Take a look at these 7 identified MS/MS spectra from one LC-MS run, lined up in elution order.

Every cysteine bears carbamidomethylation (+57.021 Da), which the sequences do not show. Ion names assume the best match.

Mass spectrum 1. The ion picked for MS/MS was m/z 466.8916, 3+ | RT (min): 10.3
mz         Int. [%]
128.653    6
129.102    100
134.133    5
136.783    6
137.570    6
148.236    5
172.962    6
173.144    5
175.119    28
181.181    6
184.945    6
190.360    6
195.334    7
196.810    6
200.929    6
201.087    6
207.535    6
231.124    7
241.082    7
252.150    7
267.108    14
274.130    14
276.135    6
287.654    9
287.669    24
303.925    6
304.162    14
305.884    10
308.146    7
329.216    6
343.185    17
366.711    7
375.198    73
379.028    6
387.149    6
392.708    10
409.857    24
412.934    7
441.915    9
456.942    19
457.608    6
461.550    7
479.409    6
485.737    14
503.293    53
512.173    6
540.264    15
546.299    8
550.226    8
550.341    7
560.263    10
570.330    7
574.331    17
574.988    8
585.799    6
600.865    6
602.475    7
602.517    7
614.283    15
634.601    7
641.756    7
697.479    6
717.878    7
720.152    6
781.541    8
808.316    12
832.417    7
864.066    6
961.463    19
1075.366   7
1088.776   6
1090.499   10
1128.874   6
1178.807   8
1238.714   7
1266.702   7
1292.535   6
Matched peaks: 175.119 [y1] | 252.150 [y4++] | 287.669 [y5++] | 304.162 [y2] | 343.185 [y6-H2O++] | 375.198 [y3] | 409.857 [y10+++] | 503.293 [y4] | 550.226 [b4-NH3] | 574.331 [y5] | 614.283 [y10++] | 808.316 [b6-NH3] | 832.417 [y7] | 961.463 [y8] | 1090.499 [y9]
Candidate: [+43.0058]-KHEEEEAKAER (prob. 0.99)
Mods: carbamylation on the N-terminus
Calculated monoisotopic mass: 1397.6535 Da
Measured neutral mass: 1397.653 Da
Stretches of unproven order: none

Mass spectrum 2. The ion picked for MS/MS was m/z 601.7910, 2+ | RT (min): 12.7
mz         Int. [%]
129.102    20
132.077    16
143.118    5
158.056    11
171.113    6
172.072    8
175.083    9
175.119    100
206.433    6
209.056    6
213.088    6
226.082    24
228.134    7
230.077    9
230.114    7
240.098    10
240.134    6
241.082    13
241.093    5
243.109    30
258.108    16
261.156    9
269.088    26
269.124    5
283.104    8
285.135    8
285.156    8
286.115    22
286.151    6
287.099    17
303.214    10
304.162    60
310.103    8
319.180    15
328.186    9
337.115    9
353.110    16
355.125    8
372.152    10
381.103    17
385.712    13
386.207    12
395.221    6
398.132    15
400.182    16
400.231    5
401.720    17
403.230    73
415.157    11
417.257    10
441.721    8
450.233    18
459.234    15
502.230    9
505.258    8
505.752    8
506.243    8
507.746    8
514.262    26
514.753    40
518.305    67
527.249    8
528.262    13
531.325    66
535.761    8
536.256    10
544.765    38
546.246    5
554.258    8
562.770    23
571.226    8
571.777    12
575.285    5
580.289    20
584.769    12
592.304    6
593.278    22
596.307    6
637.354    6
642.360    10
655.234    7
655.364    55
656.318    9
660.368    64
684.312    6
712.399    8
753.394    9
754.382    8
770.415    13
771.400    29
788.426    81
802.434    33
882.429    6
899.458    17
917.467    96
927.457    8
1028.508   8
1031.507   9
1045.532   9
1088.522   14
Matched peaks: 158.056 [b1] | 175.119 [y1] | 230.114 [int(QE-CO)] | 240.098 [int(QE-H2O)] | 258.108 [int(QE)] | 269.088 [b2-NH3] | 286.115 [b2] | 286.151 [y2-H2O] | 304.162 [y2] | 385.712 [y6-H2O++] | 386.207 [y3-NH3] | 398.132 [b3-NH3] | 403.230 [y3] | 415.157 [b3] | 450.233 [y7-H2O++] | 459.234 [y7++] | 514.262 [y8-H2O++] | 514.753 [y8-NH3++] | 531.325 [y4] | 593.278 [parent-NH3++] | 642.360 [y5-H2O] | 655.234 [b5-NH3] | 660.368 [y5] | 770.415 [y6-H2O] | 771.400 [y6-NH3] | 788.426 [y6] | 899.458 [y7-H2O] | 917.467 [y7] | 1028.508 [y8-NH3] | 1045.532 [y8]
Candidate: [+43.0058]-NQEQEKVER (prob. 0.99)
Mods: carbamylation on the N-terminus
Calculated monoisotopic mass: 1201.5687 Da
Measured neutral mass: 1201.567 Da
Stretches of unproven order: none
Further peaks fit a co-eluting peptide: LGNDFHTNKR, 2+, precursor 601.31. Ions: 171.113 [b2] | 285.156 [b3] | 303.214 [y2] | 400.182 [b4] | 417.257 [y3] | 518.305 [y4] | 655.364 [y5] | 684.312 [b6] | 802.434 [y6] | 1031.507 [y8] | 1088.522 [y9]

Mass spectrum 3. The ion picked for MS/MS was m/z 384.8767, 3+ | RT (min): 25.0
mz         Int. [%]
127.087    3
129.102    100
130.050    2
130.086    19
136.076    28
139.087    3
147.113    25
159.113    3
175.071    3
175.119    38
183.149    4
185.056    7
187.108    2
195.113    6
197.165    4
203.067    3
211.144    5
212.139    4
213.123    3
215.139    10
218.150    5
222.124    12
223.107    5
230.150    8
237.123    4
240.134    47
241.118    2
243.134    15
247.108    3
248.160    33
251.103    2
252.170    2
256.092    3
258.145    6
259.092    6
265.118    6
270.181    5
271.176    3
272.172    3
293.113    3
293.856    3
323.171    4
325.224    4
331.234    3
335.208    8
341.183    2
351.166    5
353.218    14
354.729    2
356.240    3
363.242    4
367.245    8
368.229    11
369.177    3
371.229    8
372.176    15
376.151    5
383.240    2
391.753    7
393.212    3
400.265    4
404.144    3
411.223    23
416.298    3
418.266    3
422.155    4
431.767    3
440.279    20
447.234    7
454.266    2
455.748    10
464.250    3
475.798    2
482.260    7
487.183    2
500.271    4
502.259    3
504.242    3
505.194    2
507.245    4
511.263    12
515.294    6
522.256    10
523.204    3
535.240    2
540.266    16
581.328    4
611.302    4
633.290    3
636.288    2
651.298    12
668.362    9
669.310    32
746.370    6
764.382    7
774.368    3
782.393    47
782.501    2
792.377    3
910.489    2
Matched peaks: 129.102 [y1-H2O] | 130.086 [y1-NH3] | 136.076 [immonium Y] | 147.113 [y1] | 215.139 [a2] | 230.150 [y2-H2O] | 243.134 [b2] | 248.160 [y2] | 353.218 [b3-H2O] | 371.229 [b3] | 372.176 [int(LEE)] | 393.212 [y3-H2O] | 404.144 [int(EEY-H2O)] | 411.223 [y3] | 422.155 [int(EEY)] | 447.234 [y7-NH3++] | 455.748 [y7++] | 500.271 [int(EKLE)] | 511.263 [y8-H2O++] | 522.256 [y4-H2O] | 523.204 [int(EEYT)] | 535.240 [int(LEEY)] | 540.266 [y4] | 651.298 [y5-H2O] | 669.310 [y5] | 764.382 [y6-H2O] | 782.393 [y6] | 910.489 [y7]
Candidate: IEKLEEYTK (prob. 0.99)
Mods: none
Calculated monoisotopic mass: 1151.6074 Da
Measured neutral mass: 1151.608 Da
Stretches of unproven order: I1-E2

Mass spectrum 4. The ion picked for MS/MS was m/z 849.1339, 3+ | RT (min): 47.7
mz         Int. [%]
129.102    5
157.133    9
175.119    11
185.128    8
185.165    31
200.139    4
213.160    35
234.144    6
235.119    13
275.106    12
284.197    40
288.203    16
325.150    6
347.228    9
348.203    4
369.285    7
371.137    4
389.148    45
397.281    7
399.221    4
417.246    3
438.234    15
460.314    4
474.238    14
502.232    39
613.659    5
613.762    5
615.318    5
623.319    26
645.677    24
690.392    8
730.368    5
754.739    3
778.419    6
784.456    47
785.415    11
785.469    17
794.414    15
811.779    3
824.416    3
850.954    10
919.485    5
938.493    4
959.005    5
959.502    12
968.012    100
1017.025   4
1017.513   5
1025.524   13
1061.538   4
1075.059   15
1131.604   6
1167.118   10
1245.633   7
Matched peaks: 157.133 [int(AI-CO)] | 175.119 [y1] | 185.128 [int(AI)] | 185.165 [a2] | 213.160 [b2] | 235.119 [int(PH)] | 284.197 [b3] | 288.203 [y2] | 348.203 [int(PHI)] | 369.285 [a4] | 397.281 [b4] | 399.221 [int(AIVD)] | 417.246 [y3] | 623.319 [y10++] | 690.392 [int(PHIKVD)] | 730.368 [y12++] | 754.739 [y19+++] | 778.419 [y20+++] | 785.415 [y13-H2O++] | 794.414 [y13++] | 850.954 [y14++] | 919.485 [y15++] | 959.005 [y16-H2O++] | 959.502 [y16-NH3++] | 968.012 [y16++] | 1025.524 [y17++] | 1075.059 [y18++] | 1131.604 [y19++] | 1167.118 [y20++] | 1245.633 [y10]
Candidate: LVAIVDPHIKVDSGYRVHEELR (prob. 0.99)
Mods: none
Calculated monoisotopic mass: 2544.3813 Da
Measured neutral mass: 2544.380 Da
Stretches of unproven order: L1-V2, V11-D12, S13-E19

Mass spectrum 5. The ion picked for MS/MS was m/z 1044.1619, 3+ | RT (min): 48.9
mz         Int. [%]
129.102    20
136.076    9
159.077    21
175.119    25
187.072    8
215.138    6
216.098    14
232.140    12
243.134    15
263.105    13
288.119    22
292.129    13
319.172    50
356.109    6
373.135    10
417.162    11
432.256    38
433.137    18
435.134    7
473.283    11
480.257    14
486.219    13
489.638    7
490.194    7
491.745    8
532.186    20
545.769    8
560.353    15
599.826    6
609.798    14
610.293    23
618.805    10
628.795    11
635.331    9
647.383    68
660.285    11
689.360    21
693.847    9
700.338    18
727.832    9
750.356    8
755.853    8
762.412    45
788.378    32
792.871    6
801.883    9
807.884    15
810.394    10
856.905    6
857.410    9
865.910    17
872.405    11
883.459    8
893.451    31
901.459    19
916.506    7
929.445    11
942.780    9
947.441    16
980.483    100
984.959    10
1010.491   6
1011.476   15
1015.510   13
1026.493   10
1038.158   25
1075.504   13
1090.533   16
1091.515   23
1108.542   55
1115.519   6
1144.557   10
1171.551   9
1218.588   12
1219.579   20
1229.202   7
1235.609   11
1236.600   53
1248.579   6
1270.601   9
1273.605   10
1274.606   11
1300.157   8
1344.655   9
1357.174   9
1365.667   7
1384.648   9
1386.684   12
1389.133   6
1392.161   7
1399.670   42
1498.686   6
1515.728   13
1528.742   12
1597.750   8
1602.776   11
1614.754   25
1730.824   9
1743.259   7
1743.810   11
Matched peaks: 136.076 [immonium Y] | 159.077 [b2] | 175.119 [y1] | 187.072 [int(GE)] | 215.138 [int(EL-CO)] | 216.098 [int(SQ)] | 232.140 [y2] | 243.134 [int(EL)] | 288.119 [b3] | 292.129 [int(QY)] | 319.172 [y3] | 373.135 [int(NEE)] | 417.162 [b4] | 432.256 [y4] | 486.219 [int(INEE)] | 532.186 [b5] | 545.769 [y10-H2O++] | 560.353 [y5] | 609.798 [y11-H2O++] | 610.293 [y11-NH3++] | 618.805 [y11++] | 628.795 [b11-NH3++] | 647.383 [y6] | 660.285 [b6] | 693.847 [b12++] | 700.338 [y12++] | 755.853 [y13-NH3++] | 762.412 [y7] | 788.378 [b7] | 792.871 [b14-H2O++] | 801.883 [b14++] | 807.884 [y14++] | 856.905 [b15-H2O++] | 857.410 [b15-NH3++] | 865.910 [b15++] | 872.405 [y15++] | 883.459 [b8-H2O] | 893.451 [y8] | 901.459 [b8] | 947.441 [b16++] | 980.483 [y9] | 984.959 [y17-NH3++] | 1011.476 [b17++] | 1015.510 [b9] | 1038.158 [parent-NH3+++] | 1075.504 [b18++] | 1090.533 [y10-H2O] | 1091.515 [y10-NH3] | 1108.542 [y10] | 1144.557 [b10] | 1171.551 [y20++] | 1218.588 [y11-H2O] | 1219.579 [y11-NH3] | 1235.609 [y21++] | 1236.600 [y11] | 1273.605 [b11] | 1274.606 [b11 M+1] | 1357.174 [y23++] | 1386.684 [b12] | 1399.670 [y12] | 1498.686 [b13-NH3] | 1515.728 [b13] | 1597.750 [y14-NH3] | 1602.776 [b14] | 1614.754 [y14] | 1730.824 [b15] | 1743.810 [y15]
Candidate: TGEEDKKINEELESQYQQSMDSKLSGR selected as M+1 (prob. 0.90)
Mods: none
Calculated monoisotopic mass: 3128.4568 Da
Measured neutral mass: 3129.464 Da (M+1 peak)
Stretches of unproven order: T1-G2

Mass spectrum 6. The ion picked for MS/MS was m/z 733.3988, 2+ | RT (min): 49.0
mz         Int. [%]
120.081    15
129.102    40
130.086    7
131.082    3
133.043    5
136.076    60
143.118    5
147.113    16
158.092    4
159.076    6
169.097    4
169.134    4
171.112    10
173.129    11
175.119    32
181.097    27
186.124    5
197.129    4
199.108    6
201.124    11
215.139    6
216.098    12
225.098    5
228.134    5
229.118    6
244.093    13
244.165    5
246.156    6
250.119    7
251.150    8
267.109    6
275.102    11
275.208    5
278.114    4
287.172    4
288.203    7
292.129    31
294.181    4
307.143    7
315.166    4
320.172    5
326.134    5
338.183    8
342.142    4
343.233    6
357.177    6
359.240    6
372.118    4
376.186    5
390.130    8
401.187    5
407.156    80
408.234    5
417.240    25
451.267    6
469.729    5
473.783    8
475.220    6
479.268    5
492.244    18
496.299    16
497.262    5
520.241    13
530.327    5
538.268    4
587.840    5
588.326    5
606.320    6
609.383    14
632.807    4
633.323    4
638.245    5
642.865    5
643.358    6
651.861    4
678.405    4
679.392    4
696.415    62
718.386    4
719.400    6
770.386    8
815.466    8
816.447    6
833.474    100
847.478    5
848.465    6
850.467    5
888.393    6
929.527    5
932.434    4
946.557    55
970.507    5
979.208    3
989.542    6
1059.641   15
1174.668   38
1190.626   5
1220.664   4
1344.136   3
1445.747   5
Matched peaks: 136.076 [immonium Y] | 158.092 [y1-NH3] | 173.129 [int(SI-CO)] | 175.119 [y1] | 201.124 [int(SI)] | 216.098 [int(QD-CO)] | 225.098 [int(HS)] | 229.118 [int(DI)] | 244.093 [int(QD)] | 246.156 [y2] | 251.150 [int(IH)] | 275.102 [b2-NH3] | 292.129 [b2] | 320.172 [int(IHS-H2O)] | 338.183 [int(IHS)] | 357.177 [int(QDI)] | 359.240 [y3] | 390.130 [b3-NH3] | 407.156 [b3] | 408.234 [y7-H2O++] | 417.240 [y7++] | 451.267 [int(IIHS)] | 473.783 [y8++] | 479.268 [y4-NH3] | 492.244 [a4] | 496.299 [y4] | 520.241 [b4] | 530.327 [y9++] | 587.840 [y10++] | 609.383 [y5] | 633.323 [b5] | 642.865 [y11-H2O++] | 643.358 [y11-NH3++] | 651.861 [y11++] | 678.405 [y6-H2O] | 679.392 [y6-NH3] | 696.415 [y6] | 770.386 [b6] | 815.466 [y7-H2O] | 816.447 [y7-NH3] | 833.474 [y7] | 929.527 [y8-NH3] | 946.557 [y8] | 970.507 [b8] | 1059.641 [y9] | 1174.668 [y10]
Candidate: YQDIIHSIHLAR (prob. 0.99)
Mods: none
Calculated monoisotopic mass: 1464.7837 Da
Measured neutral mass: 1464.783 Da
Stretches of unproven order: none

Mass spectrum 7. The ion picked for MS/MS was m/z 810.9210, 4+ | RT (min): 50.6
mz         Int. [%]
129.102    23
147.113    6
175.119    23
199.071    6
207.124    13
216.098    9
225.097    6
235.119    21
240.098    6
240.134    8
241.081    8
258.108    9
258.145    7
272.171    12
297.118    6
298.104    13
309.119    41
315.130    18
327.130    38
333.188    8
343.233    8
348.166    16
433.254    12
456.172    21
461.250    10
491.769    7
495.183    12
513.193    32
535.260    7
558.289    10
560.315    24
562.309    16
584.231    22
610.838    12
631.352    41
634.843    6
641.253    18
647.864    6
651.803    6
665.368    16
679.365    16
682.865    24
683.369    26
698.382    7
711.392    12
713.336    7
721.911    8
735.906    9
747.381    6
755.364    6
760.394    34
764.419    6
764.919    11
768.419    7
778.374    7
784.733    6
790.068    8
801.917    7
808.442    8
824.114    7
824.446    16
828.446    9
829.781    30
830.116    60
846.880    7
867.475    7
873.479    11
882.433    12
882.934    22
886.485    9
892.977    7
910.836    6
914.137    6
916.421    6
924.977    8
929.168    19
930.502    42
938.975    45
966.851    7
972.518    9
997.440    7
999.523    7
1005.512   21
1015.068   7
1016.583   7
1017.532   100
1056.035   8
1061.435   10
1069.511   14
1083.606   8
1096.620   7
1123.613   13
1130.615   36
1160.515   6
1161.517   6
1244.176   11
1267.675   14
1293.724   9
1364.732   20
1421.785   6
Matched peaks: 175.119 [y1] | 199.071 [b2] | 207.124 [int(PH-CO)] | 216.098 [int(SQ)] | 225.097 [int(SH)] | 235.119 [int(PH)] | 240.098 [int(QE-H2O)] | 240.134 [int(LSG-H2O)] | 258.108 [int(QE)] | 258.145 [int(LSG)] | 297.118 [int(QEG-H2O)] | 309.119 [b3-H2O] | 315.130 [int(QEG)] | 327.130 [b3] | 333.188 [y3] | 456.172 [b4] | 495.183 [b5-H2O] | 513.193 [b5] | 560.315 [y6] | 584.231 [b6] | 631.352 [y7] | 641.253 [b7] | 682.865 [y14++] | 683.369 [y14++ M+1] | 713.336 [b14++] | 760.394 [y8] | 768.419 [y23+++] | 790.068 [b24+++] | 829.781 [y25+++] | 830.116 [y25+++ M+1] | 867.475 [y26+++] | 873.479 [y9] | 882.433 [b18++] | 882.934 [b18++ M+1] | 886.485 [y27+++] | 929.168 [y29+++] | 930.502 [y10] | 938.975 [b19++] | 999.523 [y11-H2O] | 1015.068 [y21++] | 1017.532 [y11] | 1056.035 [b21++] | 1083.606 [y22++] | 1130.615 [y12] | 1244.176 [y25++] | 1267.675 [y13] | 1364.732 [y14]
Candidate: [-17.0265]-QSQEGAGLPSHHGRPAGLLPHLSGLEAGAVSAR (prob. 0.99)
Mods: cyclisation to pyroglutamate on the N-terminus
Calculated monoisotopic mass: 3239.6548 Da
Measured neutral mass: 3239.655 Da
Stretches of unproven order: Q1-S2, P9-S10, G13-R14, P15-L18, G28-V30, S31-A32

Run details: The sample comes from Homo sapiens. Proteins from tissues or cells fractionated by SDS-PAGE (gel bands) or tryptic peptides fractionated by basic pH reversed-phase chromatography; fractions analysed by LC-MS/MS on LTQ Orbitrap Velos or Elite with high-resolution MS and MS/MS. Conditions of this sample: clinical group: histologically normal; time: fetal; material: ovary; extract: basic reversed-phase peptide fractionation; method: basic reversed-phase fractionation, LTQ Orbitrap Elite; fraction: 15. Protein cleavage by trypsin. Fragmentation method: HCD.